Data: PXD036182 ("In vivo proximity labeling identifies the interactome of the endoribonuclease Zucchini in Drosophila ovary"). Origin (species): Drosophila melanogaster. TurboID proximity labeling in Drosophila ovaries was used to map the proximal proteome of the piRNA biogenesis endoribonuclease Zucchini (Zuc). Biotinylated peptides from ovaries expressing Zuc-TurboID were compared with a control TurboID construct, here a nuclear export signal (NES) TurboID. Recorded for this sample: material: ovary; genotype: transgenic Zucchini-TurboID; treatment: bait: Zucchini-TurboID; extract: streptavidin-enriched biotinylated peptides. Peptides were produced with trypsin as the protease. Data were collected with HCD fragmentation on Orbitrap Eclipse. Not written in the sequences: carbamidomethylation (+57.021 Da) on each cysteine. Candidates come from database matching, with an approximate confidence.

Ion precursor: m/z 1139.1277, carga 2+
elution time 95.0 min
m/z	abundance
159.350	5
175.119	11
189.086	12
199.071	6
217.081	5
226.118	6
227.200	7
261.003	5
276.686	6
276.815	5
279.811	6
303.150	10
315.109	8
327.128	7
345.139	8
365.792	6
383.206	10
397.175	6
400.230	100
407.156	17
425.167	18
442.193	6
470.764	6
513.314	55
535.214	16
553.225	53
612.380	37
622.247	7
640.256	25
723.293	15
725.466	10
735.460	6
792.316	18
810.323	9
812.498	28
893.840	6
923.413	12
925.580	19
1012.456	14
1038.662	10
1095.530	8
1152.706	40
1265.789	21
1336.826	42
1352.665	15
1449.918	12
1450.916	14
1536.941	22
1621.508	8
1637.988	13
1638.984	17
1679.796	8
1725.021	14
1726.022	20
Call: [Gln->pyro-Glu]-QPDTQSTSLAINILSIVLPQR
Conf.: 99%
Modified residues: cyclisation to pyroglutamate on the N-terminus
Protein: 26S proteasome non-ATPase regulatory subunit 5 (CG12096, Q9VYG1)
Protein's organism: Drosophila melanogaster
Measured neutral mass: 2276.241 Da
Order not shown by the fragments: Q1-T4, P19-Q20
Ion assignments: 400.230 is y3, 513.314 is y4, 553.225 is b5, 1336.826 is y12, 1152.706 is y10, 612.380 is y5, 812.498 is y7, 640.256 is b6, 1536.941 is y14, 1265.789 is y11, 1726.022 is y16 isotope, 925.580 is y8, 425.167 is b4, 407.156 is b4-H2O, 1638.984 is y15 isotope, 535.214 is b5-H2O, 723.293 is b7-H2O, 1352.665 is b13, 1450.916 is y13 isotope, 1725.021 is y16, 1012.456 is b10, 1637.988 is y15, 1449.918 is y13, 189.086 is ST internal, 923.413 is b9-H2O, 175.119 is y1, 725.466 is y6, 383.206 is y3-NH3, 1038.662 is y9, 810.323 is b8-H2O, 345.139 is DTQ internal, 622.247 is b6-H2O, 327.128 is DTQ-H2O internal, 199.071 is DT-H2O internal, 442.193 is PDTQ internal, 226.118 is PQ internal, 217.081 is DT internal